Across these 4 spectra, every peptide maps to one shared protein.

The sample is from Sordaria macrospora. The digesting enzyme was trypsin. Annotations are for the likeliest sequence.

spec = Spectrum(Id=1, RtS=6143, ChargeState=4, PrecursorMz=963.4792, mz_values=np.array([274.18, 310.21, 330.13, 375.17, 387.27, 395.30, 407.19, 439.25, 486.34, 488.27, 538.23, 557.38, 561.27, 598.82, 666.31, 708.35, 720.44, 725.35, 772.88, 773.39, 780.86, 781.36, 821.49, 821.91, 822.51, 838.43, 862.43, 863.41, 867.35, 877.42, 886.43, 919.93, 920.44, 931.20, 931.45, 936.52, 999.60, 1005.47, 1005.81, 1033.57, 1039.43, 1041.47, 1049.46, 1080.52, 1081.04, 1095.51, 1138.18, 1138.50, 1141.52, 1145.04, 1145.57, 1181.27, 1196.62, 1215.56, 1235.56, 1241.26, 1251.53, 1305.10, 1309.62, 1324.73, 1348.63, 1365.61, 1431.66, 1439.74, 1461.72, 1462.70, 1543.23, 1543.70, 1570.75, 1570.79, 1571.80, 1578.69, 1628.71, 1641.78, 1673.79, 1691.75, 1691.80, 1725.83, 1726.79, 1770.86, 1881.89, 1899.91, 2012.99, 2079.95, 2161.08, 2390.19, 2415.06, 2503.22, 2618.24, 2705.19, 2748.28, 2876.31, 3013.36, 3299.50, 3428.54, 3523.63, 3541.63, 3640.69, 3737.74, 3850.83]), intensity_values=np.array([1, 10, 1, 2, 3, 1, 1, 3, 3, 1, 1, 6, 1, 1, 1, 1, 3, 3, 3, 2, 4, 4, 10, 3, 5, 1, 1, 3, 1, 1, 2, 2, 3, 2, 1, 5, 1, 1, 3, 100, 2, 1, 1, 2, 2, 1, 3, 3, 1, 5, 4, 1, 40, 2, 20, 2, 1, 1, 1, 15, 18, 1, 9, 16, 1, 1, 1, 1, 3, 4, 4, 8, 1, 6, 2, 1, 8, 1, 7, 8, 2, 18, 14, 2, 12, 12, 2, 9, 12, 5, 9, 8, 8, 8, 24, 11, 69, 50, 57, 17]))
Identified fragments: y2 (274.18) | y3 (387.27) | y4 (486.34) | y5 (557.38) | y6 (720.44) | y7 (821.49) | y8 (936.52) | y9 (1033.57) | y10 (1196.62) | y10++ (598.82) | y11 (1324.73) | y12 (1439.74) | y13 (1570.79) | y15 (1770.86) | y16 (1899.91) | y17 (2012.99) | y18++ (1080.52) | y19++ (1145.04) | y20 (2390.19) | y21 (2503.22) | y22 (2618.24) | y22++ (1309.62) | y24 (2876.31) | y25 (3013.36) | y28 (3299.50) | y29 (3428.54) | y30 (3541.63) | y31 (3640.69) | y32 (3737.74) | b3 (310.21) | b9++ (488.27) | b12 (1348.63) | b13 (1461.72) | b15 (1691.80) | b16++ (919.93) | y15-NH3++ (877.42) | y16-H2O (1881.89) | y28-NH3++ (1641.78) | y30-H2O (3523.63) | b12-NH3++ (666.31) | b14-H2O++ (772.88) | b14-NH3++ (773.39) | b15-H2O (1673.79) | precursor (3850.83) | int EEA (330.13) | int MDK (375.17) | int DKY (407.19) | int PVIE (439.25) | int MDKY (538.23) | y13 M+1 (1571.80)
First choice: IPVIENTAHEEDLTEFLEEAMDKYPDTYAVLVR
Confidence: 0.90

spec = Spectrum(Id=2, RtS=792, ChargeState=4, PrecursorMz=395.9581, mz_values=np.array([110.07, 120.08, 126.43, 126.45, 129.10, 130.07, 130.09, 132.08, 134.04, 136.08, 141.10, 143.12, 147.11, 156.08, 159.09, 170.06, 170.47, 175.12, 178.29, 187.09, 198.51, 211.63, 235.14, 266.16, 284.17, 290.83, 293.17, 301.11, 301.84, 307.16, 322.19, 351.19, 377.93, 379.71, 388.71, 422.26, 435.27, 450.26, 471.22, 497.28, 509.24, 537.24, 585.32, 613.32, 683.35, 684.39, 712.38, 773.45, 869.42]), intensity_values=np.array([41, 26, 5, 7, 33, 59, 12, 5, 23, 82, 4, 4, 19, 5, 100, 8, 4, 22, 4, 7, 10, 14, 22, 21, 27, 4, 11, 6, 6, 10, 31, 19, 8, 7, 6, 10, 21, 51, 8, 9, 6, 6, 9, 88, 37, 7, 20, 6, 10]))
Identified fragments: y1 (147.11) | y2 (284.17) | y4 (497.28) | y6 (683.35) | y7 (869.42) | b3 (351.19) | b4 (450.26) | b5 (613.32) | b5++ (307.16) | b6 (712.38) | y1-H2O (129.10) | y1-NH3 (130.09) | y2-H2O (266.16) | a4 (422.26) | a6 (684.39) | int GEN (301.11) | H immonium (110.07) | Y immonium (136.08) | W immonium (159.09)
First choice: RHGVYVWGENVHK
Confidence: 0.99

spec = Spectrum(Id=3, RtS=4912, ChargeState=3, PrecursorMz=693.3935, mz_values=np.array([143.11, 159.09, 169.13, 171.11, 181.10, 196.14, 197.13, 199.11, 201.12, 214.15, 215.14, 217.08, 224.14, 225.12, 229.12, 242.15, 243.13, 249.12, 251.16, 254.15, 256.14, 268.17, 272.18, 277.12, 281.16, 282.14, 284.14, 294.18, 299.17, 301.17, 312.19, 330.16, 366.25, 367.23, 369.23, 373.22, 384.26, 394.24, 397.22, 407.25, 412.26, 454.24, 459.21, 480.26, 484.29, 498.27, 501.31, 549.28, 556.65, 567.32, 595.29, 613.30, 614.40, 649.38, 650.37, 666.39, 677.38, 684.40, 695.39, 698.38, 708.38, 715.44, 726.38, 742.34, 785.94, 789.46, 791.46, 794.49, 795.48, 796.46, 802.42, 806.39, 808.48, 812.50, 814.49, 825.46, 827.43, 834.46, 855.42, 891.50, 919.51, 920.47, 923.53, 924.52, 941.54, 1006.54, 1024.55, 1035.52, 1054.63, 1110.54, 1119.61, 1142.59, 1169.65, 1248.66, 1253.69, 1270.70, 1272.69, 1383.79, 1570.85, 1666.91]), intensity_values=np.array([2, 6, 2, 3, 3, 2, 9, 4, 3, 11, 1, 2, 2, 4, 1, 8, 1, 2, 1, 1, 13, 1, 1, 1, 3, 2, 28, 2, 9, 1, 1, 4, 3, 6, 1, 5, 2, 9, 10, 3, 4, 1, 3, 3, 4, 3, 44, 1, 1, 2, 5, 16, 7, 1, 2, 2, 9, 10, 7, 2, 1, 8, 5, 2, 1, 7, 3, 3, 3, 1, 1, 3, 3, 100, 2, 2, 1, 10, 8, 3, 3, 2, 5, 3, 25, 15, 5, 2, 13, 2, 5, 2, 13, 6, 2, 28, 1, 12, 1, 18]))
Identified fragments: y4 (501.31) | y4++ (251.16) | y5 (614.40) | y6 (715.44) | y7 (812.50) | y8 (941.54) | y9 (1054.63) | y10 (1169.65) | y11 (1270.70) | y12 (1383.79) | y14 (1666.91) | b2 (242.15) | b3 (299.17) | b4 (412.26) | b6 (695.39) | b7 (808.48) | b9 (1024.55) | y4-NH3 (484.29) | y7-H2O (794.49) | y7-NH3 (795.48) | y8-H2O (923.53) | y8-NH3 (924.52) | y14-NH3++ (825.46) | b2-H2O (224.14) | b2-NH3 (225.12) | b3-H2O (281.16) | b3-NH3 (282.14) | b4-H2O (394.24) | b6-H2O (677.38) | b8-H2O (891.50) | b9-H2O (1006.54) | b10-H2O (1119.61) | b11-H2O (1248.66) | a2 (214.15) | a4 (384.26) | int LG (171.11) | int PT-H2O (181.10) | int IT-H2O (197.13) | int PT (199.11) | int DI-CO (201.12) | int IT (215.14) | int TD (217.08) | int DI (229.12) | int IE (243.13) | int PW-CO (256.14) | int GLP (268.17) | int PW (284.14) | int PTI-H2O (294.18) | int PTI (312.19) | int ITD (330.16) | int LPW (397.22) | int GLPW (454.24) | int TDIE (459.21) | int PWIT (498.27) | int PWITD (613.30) | int PTIPTR (666.39) | int PWITDI (726.38) | W immonium (159.09)
First choice: QLGLPWITDIEPTIPTRK
Confidence: 0.99

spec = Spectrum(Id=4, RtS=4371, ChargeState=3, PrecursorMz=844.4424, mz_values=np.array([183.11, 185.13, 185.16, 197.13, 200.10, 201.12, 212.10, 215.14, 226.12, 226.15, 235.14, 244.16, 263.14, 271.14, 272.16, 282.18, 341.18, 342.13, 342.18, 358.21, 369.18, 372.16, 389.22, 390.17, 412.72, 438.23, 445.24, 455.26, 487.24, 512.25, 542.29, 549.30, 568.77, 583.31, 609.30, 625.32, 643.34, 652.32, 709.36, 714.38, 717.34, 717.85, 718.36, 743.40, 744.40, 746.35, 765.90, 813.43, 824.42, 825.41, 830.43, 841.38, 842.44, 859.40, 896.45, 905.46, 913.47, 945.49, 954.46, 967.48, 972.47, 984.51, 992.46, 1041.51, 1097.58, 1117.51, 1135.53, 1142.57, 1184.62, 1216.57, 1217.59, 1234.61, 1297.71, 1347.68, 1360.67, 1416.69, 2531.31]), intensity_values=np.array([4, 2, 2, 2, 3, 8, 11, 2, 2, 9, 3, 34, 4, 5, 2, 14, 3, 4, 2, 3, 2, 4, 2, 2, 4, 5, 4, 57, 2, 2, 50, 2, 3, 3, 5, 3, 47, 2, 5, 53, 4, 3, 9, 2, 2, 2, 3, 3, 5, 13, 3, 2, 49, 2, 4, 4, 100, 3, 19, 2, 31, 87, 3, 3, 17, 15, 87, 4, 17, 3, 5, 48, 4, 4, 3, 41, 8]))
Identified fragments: y2 (244.16) | y3 (358.21) | y4 (455.26) | y5 (542.29) | y6 (643.34) | y7 (714.38) | y8 (842.44) | y9 (913.47) | y10 (984.51) | y11 (1097.58) | y11++ (549.30) | y12 (1184.62) | y13 (1297.71) | b3 (390.17) | b7 (859.40) | b8 (972.47) | b9 (1135.53) | b10 (1234.61) | b11 (1347.68) | b12++ (717.85) | y2-H2O (226.15) | y3-NH3 (341.18) | y4-NH3 (438.23) | y5-NH3++ (263.14) | y6-H2O (625.32) | y8-H2O (824.42) | y8-NH3 (825.41) | y8-H2O++ (412.72) | y9-NH3 (896.45) | y10-NH3 (967.48) | b3-H2O (372.16) | b7-H2O (841.38) | b8-H2O (954.46) | b9-H2O (1117.51) | b10-NH3 (1217.59) | b10-NH3++ (609.30) | b12-H2O (1416.69) | b12-NH3++ (709.36) | b13-NH3++ (765.90) | a2 (215.14) | precursor (2531.31) | int LS-H2O (183.11) | int LA (185.13) | int AQ (200.10) | int LS (201.12) | int PN (212.10) | int AAQ (271.14) | int SLA (272.16) | int PED (342.13) | int AAQA (342.18) | int LM(+15.99)K (389.22) | int PEDIYV (717.34)
First choice: ELM(+15.99)KPEDIYVLSLAAQATSPNPK
Confidence: 0.99

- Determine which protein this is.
  Methylthioribulose-1-phosphate dehydratase (MDE1, A0A8S8ZZ09).

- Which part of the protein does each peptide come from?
  ELMKPEDIYVLSLAAQATSPNPK (76-98), IPVIENTAHEEDLTEFLEEAMDKYPDTYAVLVR (191-223), RHGVYVWGENVHK (224-236), QLGLPWITDIEPTIPTRK (256-273).

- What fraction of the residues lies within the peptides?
  Of 273 residues, they cover 87 (32%).